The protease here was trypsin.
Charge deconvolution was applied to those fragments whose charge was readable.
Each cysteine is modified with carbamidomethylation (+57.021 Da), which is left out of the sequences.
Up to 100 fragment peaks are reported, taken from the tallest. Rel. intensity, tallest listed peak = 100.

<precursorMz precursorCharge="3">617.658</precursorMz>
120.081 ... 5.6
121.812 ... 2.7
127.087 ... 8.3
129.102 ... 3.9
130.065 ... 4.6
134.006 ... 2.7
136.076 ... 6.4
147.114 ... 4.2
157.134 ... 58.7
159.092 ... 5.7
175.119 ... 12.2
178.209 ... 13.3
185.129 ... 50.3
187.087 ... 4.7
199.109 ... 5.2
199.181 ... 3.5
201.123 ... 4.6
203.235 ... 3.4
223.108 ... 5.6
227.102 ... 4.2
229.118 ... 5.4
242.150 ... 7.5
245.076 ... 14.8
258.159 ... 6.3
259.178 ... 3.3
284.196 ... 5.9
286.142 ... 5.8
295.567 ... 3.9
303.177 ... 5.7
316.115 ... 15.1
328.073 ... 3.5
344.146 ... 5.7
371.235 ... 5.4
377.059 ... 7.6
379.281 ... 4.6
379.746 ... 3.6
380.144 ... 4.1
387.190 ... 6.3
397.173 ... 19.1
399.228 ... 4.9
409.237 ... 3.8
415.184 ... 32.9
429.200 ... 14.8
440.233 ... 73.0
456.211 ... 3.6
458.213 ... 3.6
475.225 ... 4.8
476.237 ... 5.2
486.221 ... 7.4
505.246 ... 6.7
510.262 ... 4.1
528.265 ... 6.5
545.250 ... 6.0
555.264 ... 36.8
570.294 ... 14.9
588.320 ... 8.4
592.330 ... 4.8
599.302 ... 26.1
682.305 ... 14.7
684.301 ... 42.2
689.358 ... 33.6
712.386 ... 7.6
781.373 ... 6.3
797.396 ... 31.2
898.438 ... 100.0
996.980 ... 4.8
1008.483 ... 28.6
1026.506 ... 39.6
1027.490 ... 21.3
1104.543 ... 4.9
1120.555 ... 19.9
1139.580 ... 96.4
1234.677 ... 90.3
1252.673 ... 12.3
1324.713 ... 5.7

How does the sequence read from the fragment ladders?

Taking the precursor at m/z 617.658 with its charge of 3+, we get a neutral mass of 1849.952 Da.

Series: y; read from: C-terminus; start: water plus a proton (19.018):
y1 175.119: +156.101 = R
y2 303.177: +128.058 = Q
y3 440.233: +137.056 = H
y4 555.264: +115.031 = tentatively D
y5 684.301: +129.037 = E
y6 797.396: +113.095 = L/I
y7 898.438: +101.042 = T
y8 1026.506: +128.068 = Q
y9 1139.580: +113.074 = L/I
y10 1252.673: +113.093 = L/I
Between the last y ion and the whole peptide (MH+): 598.29 = a stretch that the mass alone does not identify

b series, N-terminal end first, starting from the mass of a proton (1.007):
b2 185.129: +184.122 = a gap that fits A + L/I (order open)
b4 429.200: +244.071 = a gap that fits D + E, or M(+15.99) + P (order open)
b5 528.265: +99.065 = V
b6 599.302: +71.037 = A
b7 712.386: +113.084 = L/I

Partial sequence: [184.122 Da][244.071 Da]VALLQTLE[115.031 Da]HQR. L stands for leucine or isoleucine, which have the same mass.

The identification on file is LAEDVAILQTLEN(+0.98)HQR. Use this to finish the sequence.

- LA: calculated 184.121, observed 184.122
- ED: calculated 244.070, observed 244.071
- N(+0.98): calculated 115.027, observed 115.031
The peptide's calculated mass is 1849.953 Da.

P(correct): 0.99
Peak labels:
ion	m/z
y7	898.438
y9	1139.580
y3	440.233
a2	157.134
b2	185.129
y5	684.301
y8	1026.506
y4	555.264
int. AEDV	415.184
y6	797.396
y8-H2O	1008.483
b6	599.302
int. AED	316.115
y9 2+	570.294
int. ED	245.076
b4	429.200
y10	1252.673
y1	175.119
b7	712.386
int. LQ	242.150
y8-NH3 2+	505.246
b5	528.265
int. VAI	284.196
int. DVA	286.142
y2	303.177
int. EDV	344.146
b5-H2O	510.262